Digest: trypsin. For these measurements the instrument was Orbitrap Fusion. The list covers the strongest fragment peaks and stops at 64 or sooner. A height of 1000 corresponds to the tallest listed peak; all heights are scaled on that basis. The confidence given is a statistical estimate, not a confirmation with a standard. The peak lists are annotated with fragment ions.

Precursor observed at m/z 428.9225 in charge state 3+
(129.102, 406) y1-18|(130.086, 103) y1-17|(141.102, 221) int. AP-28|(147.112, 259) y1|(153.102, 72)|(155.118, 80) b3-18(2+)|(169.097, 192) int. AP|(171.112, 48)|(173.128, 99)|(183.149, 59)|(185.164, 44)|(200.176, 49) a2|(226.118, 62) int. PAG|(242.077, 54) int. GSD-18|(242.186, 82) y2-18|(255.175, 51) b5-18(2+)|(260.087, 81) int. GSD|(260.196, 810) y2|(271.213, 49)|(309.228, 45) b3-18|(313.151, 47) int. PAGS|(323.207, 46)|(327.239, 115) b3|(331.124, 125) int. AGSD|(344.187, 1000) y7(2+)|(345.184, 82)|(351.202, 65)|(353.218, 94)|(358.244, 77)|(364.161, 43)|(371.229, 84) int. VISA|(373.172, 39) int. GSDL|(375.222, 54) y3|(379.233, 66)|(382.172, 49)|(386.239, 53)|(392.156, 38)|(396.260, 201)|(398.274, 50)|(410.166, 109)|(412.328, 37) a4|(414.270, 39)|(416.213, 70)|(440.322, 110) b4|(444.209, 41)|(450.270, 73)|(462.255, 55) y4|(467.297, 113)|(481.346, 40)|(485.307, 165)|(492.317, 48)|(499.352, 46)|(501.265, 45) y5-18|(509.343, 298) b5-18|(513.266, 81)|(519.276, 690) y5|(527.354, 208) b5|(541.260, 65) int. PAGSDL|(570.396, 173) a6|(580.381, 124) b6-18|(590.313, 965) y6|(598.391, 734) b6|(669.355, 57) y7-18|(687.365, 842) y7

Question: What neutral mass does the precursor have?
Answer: Computed: 1283.746 Da. Method: (m/z − 1.00728) × 3.

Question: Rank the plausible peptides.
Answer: {"KVVISAPAGSDLK": "confident, 99%"}

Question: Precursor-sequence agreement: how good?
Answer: Taking 428.9222 as the calculated m/z, the error equals +0.6 ppm.